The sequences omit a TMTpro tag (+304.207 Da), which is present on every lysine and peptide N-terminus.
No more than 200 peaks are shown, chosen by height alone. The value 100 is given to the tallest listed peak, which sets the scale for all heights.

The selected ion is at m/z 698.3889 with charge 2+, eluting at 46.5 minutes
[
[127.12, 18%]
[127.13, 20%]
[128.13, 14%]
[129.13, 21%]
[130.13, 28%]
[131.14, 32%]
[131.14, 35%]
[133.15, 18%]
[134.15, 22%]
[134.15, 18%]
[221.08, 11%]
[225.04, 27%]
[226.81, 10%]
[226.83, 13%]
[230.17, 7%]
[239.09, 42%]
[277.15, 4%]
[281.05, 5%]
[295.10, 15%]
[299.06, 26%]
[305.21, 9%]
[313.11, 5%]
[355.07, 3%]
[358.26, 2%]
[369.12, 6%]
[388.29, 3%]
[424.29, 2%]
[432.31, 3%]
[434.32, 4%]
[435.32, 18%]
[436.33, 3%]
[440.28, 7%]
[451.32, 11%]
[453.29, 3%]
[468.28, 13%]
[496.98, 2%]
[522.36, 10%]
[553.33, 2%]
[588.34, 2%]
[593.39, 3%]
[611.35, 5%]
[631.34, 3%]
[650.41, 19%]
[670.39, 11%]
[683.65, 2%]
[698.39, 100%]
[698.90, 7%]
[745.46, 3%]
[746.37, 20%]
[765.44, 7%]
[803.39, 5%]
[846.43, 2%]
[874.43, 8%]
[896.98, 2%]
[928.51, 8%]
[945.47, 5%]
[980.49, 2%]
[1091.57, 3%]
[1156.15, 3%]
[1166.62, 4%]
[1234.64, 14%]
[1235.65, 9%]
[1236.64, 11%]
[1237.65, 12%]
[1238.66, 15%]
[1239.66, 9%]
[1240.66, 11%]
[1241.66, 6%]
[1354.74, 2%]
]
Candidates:
* YYDGAAK [99%]
Mods: only the fixed ones | Calculated monoisotopic mass: 1394.7691 Da | Share of listed intensity explained: 57% | From protein: Cell wall surface anchor family protein (Bd2734, Q6MJN8) | Species: Bdellovibrio bacteriovorus | Stretches of unproven order: none
Assignments: 451.32 -> y_1, 522.36 -> y_2, 593.39 -> y_3, 650.41 -> y_4, 765.44 -> y_5, 928.51 -> y_6, 468.28 -> b_1, 631.34 -> b_2, 746.37 -> b_3, 803.39 -> b_4, 874.43 -> b_5, 945.47 -> b_6, 440.28 -> a_1, 846.43 -> a_5, 698.39 -> precursor++, 305.21 -> whole tag, 127.12 -> reporter, 127.13 -> reporter, 128.13 -> reporter, 129.13 -> reporter, 130.13 -> reporter, 131.14 -> reporter, 131.14 -> reporter, 133.15 -> reporter, 134.15 -> reporter, 134.15 -> reporter, 698.90 -> precursor++ isotope

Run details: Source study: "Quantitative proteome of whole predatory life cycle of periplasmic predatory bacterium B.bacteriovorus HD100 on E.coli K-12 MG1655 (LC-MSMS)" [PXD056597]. Sampled organism(s): Bdellovibrio bacteriovorus HD100. Conditions of this sample: strain: HD100 and K-12 MG1655; material: cell pellet; genotype: wild type; medium: Ca/HEPES buffer. Cleaved with trypsin. Acquisition instrument: Orbitrap Fusion Lumos.